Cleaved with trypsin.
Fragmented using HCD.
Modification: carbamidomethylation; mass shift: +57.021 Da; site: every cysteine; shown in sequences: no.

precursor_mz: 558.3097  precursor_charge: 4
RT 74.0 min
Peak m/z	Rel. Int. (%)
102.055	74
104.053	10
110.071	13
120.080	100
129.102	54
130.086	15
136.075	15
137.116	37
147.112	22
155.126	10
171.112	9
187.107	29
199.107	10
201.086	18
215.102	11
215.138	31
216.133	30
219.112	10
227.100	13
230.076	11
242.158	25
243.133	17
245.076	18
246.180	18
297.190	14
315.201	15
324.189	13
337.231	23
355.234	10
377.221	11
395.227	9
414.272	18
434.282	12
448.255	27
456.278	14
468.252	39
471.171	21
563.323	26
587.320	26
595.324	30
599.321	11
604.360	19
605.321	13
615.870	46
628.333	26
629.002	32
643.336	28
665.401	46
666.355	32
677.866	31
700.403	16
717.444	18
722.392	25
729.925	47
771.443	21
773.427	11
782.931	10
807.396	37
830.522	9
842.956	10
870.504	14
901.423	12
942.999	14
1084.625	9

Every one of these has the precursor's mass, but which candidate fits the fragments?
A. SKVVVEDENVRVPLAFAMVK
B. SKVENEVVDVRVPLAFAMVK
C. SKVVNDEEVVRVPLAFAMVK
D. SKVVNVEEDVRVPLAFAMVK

SKVVNDEEVVRVPLAFAMVK (C).

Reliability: firm
Fragment ions: E immonium = 102.055; M immonium = 104.053; F immonium = 120.080; y1-H2O+ = 129.102; y1-NH3+ = 130.086; y1+ = 147.112; b2-NH3+ = 199.107; b2+ = 216.133; int. AF = 219.112; int. ND = 230.076; int. DE = 245.076; y2+ = 246.180; b3-H2O+ = 297.190; b3+ = 315.201; y3+ = 377.221; b4+ = 414.272; y4+ = 448.255; y5+ = 595.324; y11++ = 615.870; b11++ = 628.333; b6+ = 643.336; y12++ = 665.401; y6+ = 666.355; b12++ = 677.866; y13++ = 729.925; b14++ = 782.931; y15-H2O++ = 842.956; b8+ = 901.423